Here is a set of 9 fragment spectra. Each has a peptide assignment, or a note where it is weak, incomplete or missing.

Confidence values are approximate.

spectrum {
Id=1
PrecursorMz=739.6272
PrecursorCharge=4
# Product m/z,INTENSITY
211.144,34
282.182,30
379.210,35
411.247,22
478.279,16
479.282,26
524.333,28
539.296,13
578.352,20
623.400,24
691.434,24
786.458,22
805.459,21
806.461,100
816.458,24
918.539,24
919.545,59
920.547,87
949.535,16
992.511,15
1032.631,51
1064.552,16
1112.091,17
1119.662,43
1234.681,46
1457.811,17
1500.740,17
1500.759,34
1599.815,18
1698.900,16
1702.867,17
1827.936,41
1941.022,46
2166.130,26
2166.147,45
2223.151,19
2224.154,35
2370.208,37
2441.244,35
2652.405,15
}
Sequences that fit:
1) DGMPLAFGPQIEVVHEGLDYYVLHVR selected as M+1 | 99%
Molecular formula: C136H204N34O38S
Monoisotopic mass: 2953.4796 Da
Matched intensity: 39%
Bonds covered: 15 of 25
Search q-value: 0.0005
Protein's organism: Danio rerio
Stretches of unproven order: D1-L5, P9-Q10, H15-L18, H24-R26
Labelled peaks:
282.182 int(PLA)
411.247 y3
524.333 y4
623.400 y5
786.458 y6
949.535 y7
1064.552 y8
1112.091 y19^2
1500.759 y12
1599.815 y13
1698.900 y14
1827.936 y15
1941.022 y16
2166.130 y18
2223.151 y19
2224.154 y19 M+1
2370.208 y20
2441.244 y21

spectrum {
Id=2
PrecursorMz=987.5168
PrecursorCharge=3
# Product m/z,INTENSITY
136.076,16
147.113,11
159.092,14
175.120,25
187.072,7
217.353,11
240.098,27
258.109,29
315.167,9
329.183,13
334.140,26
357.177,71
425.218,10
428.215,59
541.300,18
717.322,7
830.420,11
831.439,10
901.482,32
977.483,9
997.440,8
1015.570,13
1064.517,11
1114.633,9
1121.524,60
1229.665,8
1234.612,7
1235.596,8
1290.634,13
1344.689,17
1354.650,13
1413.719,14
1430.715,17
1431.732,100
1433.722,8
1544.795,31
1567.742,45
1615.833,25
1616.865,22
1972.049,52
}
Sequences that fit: no peptide assigned

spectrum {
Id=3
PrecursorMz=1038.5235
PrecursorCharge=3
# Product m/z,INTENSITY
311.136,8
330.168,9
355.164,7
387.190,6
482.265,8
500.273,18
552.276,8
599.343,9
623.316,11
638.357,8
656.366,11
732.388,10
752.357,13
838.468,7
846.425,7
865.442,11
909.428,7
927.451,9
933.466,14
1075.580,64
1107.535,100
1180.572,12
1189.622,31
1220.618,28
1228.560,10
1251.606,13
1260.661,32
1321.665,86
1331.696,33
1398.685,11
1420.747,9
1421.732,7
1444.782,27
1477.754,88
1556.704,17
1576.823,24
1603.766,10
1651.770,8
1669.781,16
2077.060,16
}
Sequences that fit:
1) EQAPGK[Carbamidomethyl]MQGSLEDQIIAANPLLEAYGNAK | 25%
2) EQAPGKM[Carbamidomethyl]QGSLEDQIIAANPLLEAYGNAK | 5%
3) none of these | 70%
Labelled peaks for the leading candidate:
311.136 b3-H2O
330.168 int(SLE)
387.190 int(GSLE)
552.276 y5
623.316 y6
752.357 y7
865.442 y8
909.428 b8-H2O
1075.580 y10
1189.622 y11
1260.661 y12
1331.696 y13
1444.782 y14
1556.704 b14
1651.770 b15-H2O
1669.781 b15

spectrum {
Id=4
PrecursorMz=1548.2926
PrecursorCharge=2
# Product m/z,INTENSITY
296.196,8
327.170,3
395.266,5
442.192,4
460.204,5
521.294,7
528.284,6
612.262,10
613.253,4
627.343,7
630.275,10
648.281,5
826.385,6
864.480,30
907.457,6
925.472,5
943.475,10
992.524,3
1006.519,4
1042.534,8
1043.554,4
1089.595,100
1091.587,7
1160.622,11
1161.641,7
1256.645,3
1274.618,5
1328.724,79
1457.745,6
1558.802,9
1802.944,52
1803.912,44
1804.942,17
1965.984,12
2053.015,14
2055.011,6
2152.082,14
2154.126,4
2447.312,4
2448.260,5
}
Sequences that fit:
1) SGSIDSTPVVVSYPFTEPAAPGAPFVSSVTK selected as M+1 | 90%
Molecular formula: C141H216N32O46
Monoisotopic mass: 3093.5546 Da
Matched intensity: 76%
Bonds covered: 14 of 30
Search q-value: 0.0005
Protein's organism: Danio rerio
Stretches of unproven order: S1-D5, S6-T7, P8-V10, P14-F15, P18-A19, G22-A23, P24-V26, S27-K31
Labelled peaks:
296.196 int(PVV)
327.170 b4-H2O
395.266 int(PVVV)
442.192 b5-H2O
460.204 b5
521.294 y5
630.275 b7-H2O
648.281 b7
826.385 b9-H2O
864.480 y8
925.472 b10-H2O
943.475 b10
992.524 y10
1042.534 b11
1089.595 y11
1160.622 y12
1274.618 b13-H2O
1328.724 y14
1457.745 y15
1558.802 y16
1802.944 y18
1965.984 y19
2053.015 y20
2152.082 y21
2447.312 y24

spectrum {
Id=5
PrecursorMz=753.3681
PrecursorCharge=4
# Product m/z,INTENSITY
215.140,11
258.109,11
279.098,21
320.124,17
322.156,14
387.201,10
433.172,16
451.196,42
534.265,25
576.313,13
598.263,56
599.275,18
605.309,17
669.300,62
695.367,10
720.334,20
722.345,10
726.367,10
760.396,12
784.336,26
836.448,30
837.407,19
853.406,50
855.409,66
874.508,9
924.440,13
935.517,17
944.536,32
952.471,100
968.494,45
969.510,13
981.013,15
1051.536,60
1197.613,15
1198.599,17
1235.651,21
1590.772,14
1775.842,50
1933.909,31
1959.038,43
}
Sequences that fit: no reliable match

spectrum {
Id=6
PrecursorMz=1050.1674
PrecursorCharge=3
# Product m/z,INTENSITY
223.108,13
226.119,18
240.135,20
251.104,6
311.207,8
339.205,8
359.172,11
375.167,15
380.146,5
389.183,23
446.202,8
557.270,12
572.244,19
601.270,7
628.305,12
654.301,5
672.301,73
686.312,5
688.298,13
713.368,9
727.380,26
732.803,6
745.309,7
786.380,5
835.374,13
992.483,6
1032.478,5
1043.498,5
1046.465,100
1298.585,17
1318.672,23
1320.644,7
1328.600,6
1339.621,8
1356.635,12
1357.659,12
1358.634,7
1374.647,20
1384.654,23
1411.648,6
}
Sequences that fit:
1) EAGFNAISETGPSLPQYPAAVPNYPESGPW selected as M+2 | 60%
2) none of these | 40%
Labelled peaks:
226.119 int(PQ)
240.135 int(PAA)
339.205 int(LPQ)
359.172 y3
375.167 int(PNY)
389.183 int(PQY)
446.202 y4
557.270 int(PQYPA)
572.244 b6-H2O
628.305 int(PQYPAA)
654.301 y6-H2O
672.301 y6
686.312 b7-NH3
688.298 int(PNYPES)
835.374 y7
1043.498 precursor-H2O^3
1046.465 y9
1356.635 b14-H2O
1374.647 b14
1384.654 y13

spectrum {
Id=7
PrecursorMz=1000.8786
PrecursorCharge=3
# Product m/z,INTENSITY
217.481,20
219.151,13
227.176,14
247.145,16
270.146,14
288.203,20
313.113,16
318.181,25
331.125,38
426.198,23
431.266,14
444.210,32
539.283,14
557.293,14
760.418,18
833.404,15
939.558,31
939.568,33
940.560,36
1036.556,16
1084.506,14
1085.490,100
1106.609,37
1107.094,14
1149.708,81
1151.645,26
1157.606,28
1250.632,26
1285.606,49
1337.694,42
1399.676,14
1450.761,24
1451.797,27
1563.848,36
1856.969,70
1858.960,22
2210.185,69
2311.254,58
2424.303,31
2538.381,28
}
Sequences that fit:
1) SSSSIIITPTTFSLIISVDSSSSVSNIKK selected as M+2 | 90%
Molecular formula: C131H224N32O47
Monoisotopic mass: 2997.6122 Da
Matched intensity: 32%
Bonds covered: 8 of 28
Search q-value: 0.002
Protein's organism: Danio rerio
Stretches of unproven order: S1-I6, P9-L14, V18-D19, S20-K29
Labelled peaks:
331.125 b4-H2O
444.210 b5-H2O
557.293 b6-H2O
1036.556 y10
1250.632 y12
1337.694 y13
1450.761 y14
1563.848 y15
2210.185 y21
2311.254 y22
2424.303 y23

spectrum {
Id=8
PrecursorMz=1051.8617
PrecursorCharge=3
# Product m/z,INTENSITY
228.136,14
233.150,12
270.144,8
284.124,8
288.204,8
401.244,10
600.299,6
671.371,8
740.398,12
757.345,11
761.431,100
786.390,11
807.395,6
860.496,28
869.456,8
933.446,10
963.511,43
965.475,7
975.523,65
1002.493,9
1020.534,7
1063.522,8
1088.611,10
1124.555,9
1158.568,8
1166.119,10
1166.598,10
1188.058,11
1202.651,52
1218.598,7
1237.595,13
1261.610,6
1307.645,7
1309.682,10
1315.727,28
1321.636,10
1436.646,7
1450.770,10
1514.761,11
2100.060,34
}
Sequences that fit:
1) TVAQAEALDC[Carbamidomethyl]VYDVDSVINLDVPFQTIR selected as M+2 | 90%
Molecular formula: C138H219N35O47S
Monoisotopic mass: 3150.5543 Da
Matched intensity: 50%
Bonds covered: 10 of 27
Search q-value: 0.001
Protein's organism: Danio rerio
Stretches of unproven order: T1-E6, A7-V11, Y12-D13, V14-V17, P23-T26, I27-R28
Labelled peaks:
228.136 int(IN)
288.204 y2
600.299 b6
761.431 y6
860.496 y7
975.523 y8
1088.611 y9
1158.568 b11
1202.651 y10
1315.727 y11
1436.646 b13

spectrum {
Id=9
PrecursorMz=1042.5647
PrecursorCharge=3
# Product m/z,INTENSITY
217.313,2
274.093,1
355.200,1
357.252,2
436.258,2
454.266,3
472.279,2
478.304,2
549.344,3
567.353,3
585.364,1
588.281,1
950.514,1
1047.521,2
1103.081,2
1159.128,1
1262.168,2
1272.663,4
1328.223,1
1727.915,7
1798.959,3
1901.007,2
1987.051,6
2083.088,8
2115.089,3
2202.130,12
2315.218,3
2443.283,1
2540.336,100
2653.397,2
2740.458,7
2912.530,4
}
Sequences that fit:
1) VLTASLPQLSQSTAPSAASVSPPPRPPGPASR selected as M+1 | 90%
Molecular formula: C136H226N40O44
Monoisotopic mass: 3123.6677 Da
Matched intensity: 82%
Bonds covered: 12 of 31
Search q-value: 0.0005
Protein's organism: Danio rerio
Stretches of unproven order: V1-L2, T3-A4, P15-R32
Labelled peaks:
454.266 b5-H2O
472.279 b5
567.353 b6-H2O
585.364 b6
950.514 y20^2
1262.168 b26-H2O^2
1727.915 y18
1798.959 y19
1987.051 y21
2115.089 y22
2202.130 y23
2315.218 y24
2443.283 y25
2540.336 y26
2653.397 y27
2740.458 y28
2912.530 y30

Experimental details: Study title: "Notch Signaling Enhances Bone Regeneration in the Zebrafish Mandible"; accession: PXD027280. Organism: Danio rerio. enzyme=trypsin. Data acquired on Q Exactive HF. Peaks come from MaxQuant's processed lists, in which most multiply charged fragments are given as 1+.